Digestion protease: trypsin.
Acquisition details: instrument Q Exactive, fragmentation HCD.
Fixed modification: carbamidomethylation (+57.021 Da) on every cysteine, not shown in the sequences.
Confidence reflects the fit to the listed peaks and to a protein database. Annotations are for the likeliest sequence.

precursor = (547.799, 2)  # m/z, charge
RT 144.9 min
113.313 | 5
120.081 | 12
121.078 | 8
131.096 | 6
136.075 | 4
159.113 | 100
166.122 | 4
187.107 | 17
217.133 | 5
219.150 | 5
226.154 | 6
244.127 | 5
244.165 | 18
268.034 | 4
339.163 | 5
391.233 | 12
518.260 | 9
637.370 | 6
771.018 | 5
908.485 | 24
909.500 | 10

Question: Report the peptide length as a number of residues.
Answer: A total of 10 residues.

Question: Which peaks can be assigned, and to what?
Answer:
244.165 y2 +PK
391.233 y3 +F
637.370 y5 +FV
908.485 y8 +GDV
187.107 b2 +SV
244.127 b3 +G
226.154 y2-H2O
159.113 a2
120.081 imm F

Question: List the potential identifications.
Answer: SVGDVFVFPK
Match probability: 99%
Other candidates: -

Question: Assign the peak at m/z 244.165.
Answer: The peak at m/z 244.165 belongs to y2, i.e. the last 2 residues (PK), charge 1+.